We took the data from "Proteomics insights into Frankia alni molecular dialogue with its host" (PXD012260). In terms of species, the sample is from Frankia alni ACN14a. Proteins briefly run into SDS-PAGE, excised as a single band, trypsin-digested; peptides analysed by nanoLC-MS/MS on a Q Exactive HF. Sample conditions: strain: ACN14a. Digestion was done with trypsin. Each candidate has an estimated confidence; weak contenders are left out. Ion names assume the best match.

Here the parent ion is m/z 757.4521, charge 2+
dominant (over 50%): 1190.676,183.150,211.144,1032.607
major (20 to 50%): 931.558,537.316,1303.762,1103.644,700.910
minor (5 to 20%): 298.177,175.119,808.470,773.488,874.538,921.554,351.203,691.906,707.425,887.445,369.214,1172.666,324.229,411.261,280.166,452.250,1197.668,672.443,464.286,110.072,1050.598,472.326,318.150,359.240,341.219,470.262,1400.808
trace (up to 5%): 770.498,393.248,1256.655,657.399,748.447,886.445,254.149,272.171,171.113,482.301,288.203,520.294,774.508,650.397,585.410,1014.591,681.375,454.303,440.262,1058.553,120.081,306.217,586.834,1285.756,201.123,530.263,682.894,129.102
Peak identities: 175.119 -> y1 | 288.203 -> y2 | 359.240 -> y3 | 472.326 -> y4 | 585.410 -> y5 | 672.443 -> y6 | 773.488 -> y7 | 874.538 -> y8 | 931.558 -> y9 | 1032.607 -> y10 | 1103.644 -> y11 | 1190.676 -> y12 | 1303.762 -> y13 | 1400.808 -> y14 | 700.910 -> y14++ | 211.144 -> b2 | 324.229 -> b3 | 411.261 -> b4 | 482.301 -> b5 | 1014.591 -> y10-H2O | 1172.666 -> y12-H2O | 586.834 -> y12-H2O++ | 1285.756 -> y13-H2O | 691.906 -> y14-H2O++ | 306.217 -> b3-H2O | 393.248 -> b4-H2O | 464.286 -> b5-H2O | 183.150 -> a2 | 454.303 -> a5 | 748.447 -> parent-H2O++ | 201.123 -> int IS | 280.166 -> int PIS-H2O | 298.177 -> int PIS | 369.214 -> int PISA | 470.262 -> int PISAT
Candidates:
1. IPISATGTTSILALR [very strong]
PTMs: none
Chemical formula: C67H120N18O21
Monoisotopic mass: 1512.8875 Da
Mass error: +1.4 ppm
Protein match: Nucleotide-binding protein (FRAAL6506, Q0RBQ5)
Location: 396-410
Order not fixed by the main ion series: none
Further peaks fit a co-eluting peptide: LGM(ox)FELTGLPPAPR (2+, m/z 757.91): 171.113 -> b2 | 272.171 -> y2 | 318.150 -> b3 | 440.262 -> y4 | 537.316 -> y5 | 650.397 -> y6 | 707.425 -> y7 | 808.470 -> y8 | 921.554 -> y9 | 1050.598 -> y10 | 1197.668 -> y11